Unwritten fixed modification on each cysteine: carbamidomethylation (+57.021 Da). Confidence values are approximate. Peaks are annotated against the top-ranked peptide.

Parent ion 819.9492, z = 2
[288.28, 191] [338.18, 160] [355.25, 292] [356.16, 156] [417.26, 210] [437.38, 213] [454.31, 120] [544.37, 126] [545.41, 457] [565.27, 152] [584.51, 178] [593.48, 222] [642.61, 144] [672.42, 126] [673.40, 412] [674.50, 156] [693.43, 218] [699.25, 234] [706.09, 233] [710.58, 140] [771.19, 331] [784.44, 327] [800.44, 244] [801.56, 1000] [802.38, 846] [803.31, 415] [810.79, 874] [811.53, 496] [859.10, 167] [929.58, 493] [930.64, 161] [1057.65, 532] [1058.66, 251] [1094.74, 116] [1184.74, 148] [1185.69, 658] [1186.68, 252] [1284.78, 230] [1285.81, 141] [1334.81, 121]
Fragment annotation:
y2: 288.28
y3: 417.26
y4: 545.41
y5: 673.40
y6: 801.56
y7: 929.58
y8: 1057.65
y9: 1185.69
y9++: 593.48
y10: 1284.78
b3: 355.25
b4: 454.31
b6: 710.58
b9: 1094.74
y6-NH3: 784.44
b3-NH3: 338.18
b4-NH3: 437.38
b5-NH3: 565.27
b6-NH3: 693.43
b11-NH3: 1334.81
prec-H2O++: 810.79
y5 isotope: 674.50
y7 isotope: 930.64
y8 isotope: 1058.66
y9 isotope: 1186.68
y10 isotope: 1285.81
Call: QLLVQQQQQQQ[Deamidated]LR, 0.90; or QLLVQQQQQQ[Deamidated]QLR, 0.05
Formula: C69H119N23O23 | Calculated monoisotopic mass: 1637.8849 Da | Bonds covered: 9 of 12 | Protein: SWI/SNF chromatin-remodeling complex subunit SNF5 (SNF5, P18480) | Location: 188-200 | Species: Saccharomyces cerevisiae | Measured neutral mass: 1637.884 Da | Residues the ladder does not order: Q1-L3, L12-R13

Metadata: Derived from Saccharomyces cerevisiae. Experimental condition: material: Snf2-GFP affinity purification; extract: GFP nanobody pull-down, in-gel trypsin digest. Enzyme used for proteolysis: trypsin. Instrument used: Orbitrap Fusion. The fragment scans are low resolution (about ±0.5 m/z).